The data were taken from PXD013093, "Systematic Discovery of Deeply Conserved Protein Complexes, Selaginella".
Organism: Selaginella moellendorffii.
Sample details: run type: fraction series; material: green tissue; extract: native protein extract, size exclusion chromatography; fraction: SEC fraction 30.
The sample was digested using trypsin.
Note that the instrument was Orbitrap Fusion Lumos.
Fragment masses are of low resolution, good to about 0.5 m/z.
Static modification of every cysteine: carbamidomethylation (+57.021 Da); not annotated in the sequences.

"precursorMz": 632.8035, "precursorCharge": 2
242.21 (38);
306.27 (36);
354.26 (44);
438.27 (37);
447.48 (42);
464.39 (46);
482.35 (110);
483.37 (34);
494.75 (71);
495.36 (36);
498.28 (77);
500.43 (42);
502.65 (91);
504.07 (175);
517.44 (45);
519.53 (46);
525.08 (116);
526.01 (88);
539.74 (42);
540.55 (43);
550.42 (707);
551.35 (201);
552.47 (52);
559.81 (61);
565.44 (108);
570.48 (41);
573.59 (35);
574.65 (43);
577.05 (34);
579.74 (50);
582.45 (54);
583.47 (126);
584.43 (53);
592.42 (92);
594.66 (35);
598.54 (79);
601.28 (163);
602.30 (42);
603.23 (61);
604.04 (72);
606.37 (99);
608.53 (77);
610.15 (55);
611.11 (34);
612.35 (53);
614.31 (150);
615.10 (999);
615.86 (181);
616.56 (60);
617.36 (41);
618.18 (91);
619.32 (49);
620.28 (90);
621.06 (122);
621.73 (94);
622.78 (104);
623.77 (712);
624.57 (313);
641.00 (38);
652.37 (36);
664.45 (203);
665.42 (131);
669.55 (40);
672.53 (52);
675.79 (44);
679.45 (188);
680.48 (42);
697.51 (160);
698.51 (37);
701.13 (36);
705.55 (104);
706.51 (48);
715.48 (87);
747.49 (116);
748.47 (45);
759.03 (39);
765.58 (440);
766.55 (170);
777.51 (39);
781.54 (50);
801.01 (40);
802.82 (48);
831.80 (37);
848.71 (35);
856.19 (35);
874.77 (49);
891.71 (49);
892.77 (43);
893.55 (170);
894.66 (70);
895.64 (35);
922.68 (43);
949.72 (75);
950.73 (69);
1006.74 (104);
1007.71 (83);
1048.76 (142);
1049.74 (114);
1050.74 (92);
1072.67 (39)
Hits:
1. EELQTNPFMR | 99%
PTMs: none | Molecular formula: C54H85N15O18S | Calculated monoisotopic mass: 1263.5918 Da | Bond coverage: 6 of 9 | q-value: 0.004 | Protein: hydroxyacylglutathione hydrolase (SELMODRAFT_149526, D8RSK7) | Protein's organism: Selaginella moellendorffii | Observed mass: 1263.592 Da | Residues whose order the peaks leave open: P7-F8, M9-R10
Matched peaks:
306.27	y2+
550.42	y4+
664.45	y5+
765.58	y6+
893.55	y7+
1006.74	y8+
504.07	y8++
500.43	b4+
601.28	b5+
715.48	b6+
747.49	y6-H2O+
354.26	b3-H2O+
482.35	b4-H2O+
583.47	b5-H2O+
697.51	b6-H2O+
1072.67	b9-H2O+
623.77	p-H2O++
551.35	y4+ isotope
602.30	b5+ isotope
698.51	b6-H2O+ isotope
766.55	y6+ isotope
894.66	y7+ isotope
1007.71	y8+ isotope